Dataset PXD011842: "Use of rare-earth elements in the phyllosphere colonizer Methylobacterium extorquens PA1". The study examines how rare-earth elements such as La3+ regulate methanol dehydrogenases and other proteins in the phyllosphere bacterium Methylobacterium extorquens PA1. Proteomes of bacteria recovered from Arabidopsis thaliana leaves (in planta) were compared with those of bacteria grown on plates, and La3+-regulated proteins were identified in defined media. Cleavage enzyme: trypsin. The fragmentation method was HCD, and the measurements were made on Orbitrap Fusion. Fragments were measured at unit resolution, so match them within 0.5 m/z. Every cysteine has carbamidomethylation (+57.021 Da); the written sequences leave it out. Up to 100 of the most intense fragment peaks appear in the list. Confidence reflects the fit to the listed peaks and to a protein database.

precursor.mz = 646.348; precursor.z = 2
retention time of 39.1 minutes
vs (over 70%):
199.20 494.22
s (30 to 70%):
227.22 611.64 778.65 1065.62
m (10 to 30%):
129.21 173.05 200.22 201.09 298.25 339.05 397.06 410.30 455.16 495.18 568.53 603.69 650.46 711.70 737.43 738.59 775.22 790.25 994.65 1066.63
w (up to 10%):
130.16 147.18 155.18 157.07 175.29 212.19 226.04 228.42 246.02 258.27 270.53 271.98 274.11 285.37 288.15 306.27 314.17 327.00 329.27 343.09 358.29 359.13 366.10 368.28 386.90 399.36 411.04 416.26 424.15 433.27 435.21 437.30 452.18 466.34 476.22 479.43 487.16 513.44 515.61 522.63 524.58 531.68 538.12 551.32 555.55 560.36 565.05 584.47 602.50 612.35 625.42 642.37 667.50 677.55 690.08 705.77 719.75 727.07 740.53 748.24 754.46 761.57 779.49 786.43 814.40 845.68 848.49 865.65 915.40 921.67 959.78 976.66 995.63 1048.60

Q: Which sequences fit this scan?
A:
1. IIAEQSGVPSYK [firm, 99%]

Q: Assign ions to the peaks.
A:
a2	199.20
y4	494.22
y10	1065.62
b2	227.22
y4 isotope	495.18
y10 isotope	1066.63
y7	737.43
y1-H2O	129.21
y9	994.65
b3	298.25
y6	650.46
y3	397.06
y7 isotope	738.59
y8-NH3	848.49
y8	865.65
y8^2	433.27
y4-H2O	476.22
b6-NH3	625.42
a4	399.36
y1	147.18
y9 isotope	995.63
b6	642.37
y10-NH3	1048.60

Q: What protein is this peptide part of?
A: Replicative DNA helicase (dnaB, A0A1S1NYT4), residues 278 to 289.

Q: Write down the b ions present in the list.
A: b2, b3 and b6.

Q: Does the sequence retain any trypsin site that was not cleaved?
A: Zero missed sites.

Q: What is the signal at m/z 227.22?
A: That peak, m/z 227.22, is b2: the first 2 residues (II), charge 1+.